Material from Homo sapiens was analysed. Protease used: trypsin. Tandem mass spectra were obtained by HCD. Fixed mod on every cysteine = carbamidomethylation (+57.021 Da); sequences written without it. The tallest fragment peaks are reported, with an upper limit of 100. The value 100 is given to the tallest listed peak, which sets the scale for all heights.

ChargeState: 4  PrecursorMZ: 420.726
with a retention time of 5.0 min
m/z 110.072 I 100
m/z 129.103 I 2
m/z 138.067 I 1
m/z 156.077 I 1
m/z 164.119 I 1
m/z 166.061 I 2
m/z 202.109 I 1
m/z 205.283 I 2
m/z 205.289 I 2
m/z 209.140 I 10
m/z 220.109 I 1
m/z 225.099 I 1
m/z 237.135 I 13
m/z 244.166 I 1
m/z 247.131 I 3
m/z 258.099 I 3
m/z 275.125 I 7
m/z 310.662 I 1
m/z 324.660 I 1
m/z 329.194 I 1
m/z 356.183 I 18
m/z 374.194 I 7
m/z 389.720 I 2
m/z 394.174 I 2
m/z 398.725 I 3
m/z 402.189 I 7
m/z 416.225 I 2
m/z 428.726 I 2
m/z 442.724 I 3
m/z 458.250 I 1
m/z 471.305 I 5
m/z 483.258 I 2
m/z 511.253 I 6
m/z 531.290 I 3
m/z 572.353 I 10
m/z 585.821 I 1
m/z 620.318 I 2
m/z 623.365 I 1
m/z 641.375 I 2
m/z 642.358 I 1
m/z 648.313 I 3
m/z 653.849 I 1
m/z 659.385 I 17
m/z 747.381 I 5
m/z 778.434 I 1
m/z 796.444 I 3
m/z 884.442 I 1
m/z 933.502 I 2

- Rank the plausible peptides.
  HVHHHVHHSTARPK
Assignment confidence: high, 99%

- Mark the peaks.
  y_2 at 244.166, y_4 at 471.305, y_5 at 572.353, y_6 at 659.385, y_7 at 796.444, y_7^2 at 398.725, y_8 at 933.502, y_11^2 at 653.849, b_2 at 237.135, b_3 at 374.194, b_4 at 511.253, b_5 at 648.313, b_5^2 at 324.660, b_6 at 747.381, b_7 at 884.442, b_7^2 at 442.724, y_1-18 at 129.103, y_6-18 at 641.375, y_6-17 at 642.358, y_7-18 at 778.434, y_7-18^2 at 389.720, y_8-18^2 at 458.250, b_3-18 at 356.183, a_2 at 209.140, a_4 at 483.258, a_5 at 620.318, p-18^4 at 416.225, int HS at 225.099, int HH-28 at 247.131, int HH at 275.125, int TAR at 329.194, imm(H) at 110.072

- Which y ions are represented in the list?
  y2, y4, y5, y6, y7, y8 and y11.

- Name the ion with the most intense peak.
  m/z 110.072 is labelled imm(H), which refers to the immonium ion of histidine.

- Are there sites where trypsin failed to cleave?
  It has none.